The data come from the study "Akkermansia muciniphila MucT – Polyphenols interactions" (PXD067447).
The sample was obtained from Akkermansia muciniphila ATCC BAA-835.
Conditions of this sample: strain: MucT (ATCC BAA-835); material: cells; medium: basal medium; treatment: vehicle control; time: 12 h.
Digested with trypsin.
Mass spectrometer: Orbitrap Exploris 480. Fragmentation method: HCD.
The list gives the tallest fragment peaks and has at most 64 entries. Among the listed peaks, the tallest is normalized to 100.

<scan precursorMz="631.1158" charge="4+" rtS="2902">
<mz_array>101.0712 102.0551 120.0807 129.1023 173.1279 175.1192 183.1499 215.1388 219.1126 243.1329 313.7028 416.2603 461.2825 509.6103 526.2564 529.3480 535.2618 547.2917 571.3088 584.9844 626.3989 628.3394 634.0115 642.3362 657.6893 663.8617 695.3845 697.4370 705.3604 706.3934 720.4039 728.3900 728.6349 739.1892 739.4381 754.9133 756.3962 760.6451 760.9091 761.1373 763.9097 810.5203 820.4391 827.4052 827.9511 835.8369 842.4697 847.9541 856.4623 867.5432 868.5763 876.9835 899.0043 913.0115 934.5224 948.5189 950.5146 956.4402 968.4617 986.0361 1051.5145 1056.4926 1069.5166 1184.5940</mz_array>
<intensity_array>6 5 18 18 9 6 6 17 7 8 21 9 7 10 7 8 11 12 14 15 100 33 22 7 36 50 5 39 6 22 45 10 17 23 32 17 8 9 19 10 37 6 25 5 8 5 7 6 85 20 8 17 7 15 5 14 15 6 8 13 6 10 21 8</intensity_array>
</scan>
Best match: RLPVFREELDAISQGLAPLLQR - good, 90%
Mods: none; Monoisotopic mass: 2520.4176 Da; Intensity explained: 51%; Bond coverage: 12 of 21; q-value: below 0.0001; From protein: Glycosyl transferase family 8 (Amuc_0939, B2UQN6)
Annotated peaks: 101.0712 is Q immonium, 102.0551 is E immonium, 120.0807 is F immonium, 175.1192 is y1, 313.7028 is y5++, 416.2603 is y3, 509.6103 is b13+++, 529.3480 is y4, 571.3088 is b15+++, 626.3989 is y5, 628.3394 is b10++, 663.8617 is b11++, 697.4370 is y6, 720.4039 is b12++, 754.9133 is b13-H2O++, 810.5203 is y7, 827.9511 is b14++, 847.9541 is b15-NH3++, 856.4623 is b15++, 867.5432 is y8, 876.9835 is y16++, 913.0115 is b16++, 948.5189 is b17++
Further peaks fit a co-eluting peptide: LEERPIDDTIAFLIDKVKSTYEDKASR, charge 5, m/z 631.34; its peaks: 243.1329 is b2, 461.2825 is y4, 1056.4926 is y9, 1069.5166 is b9, 1184.5940 is y10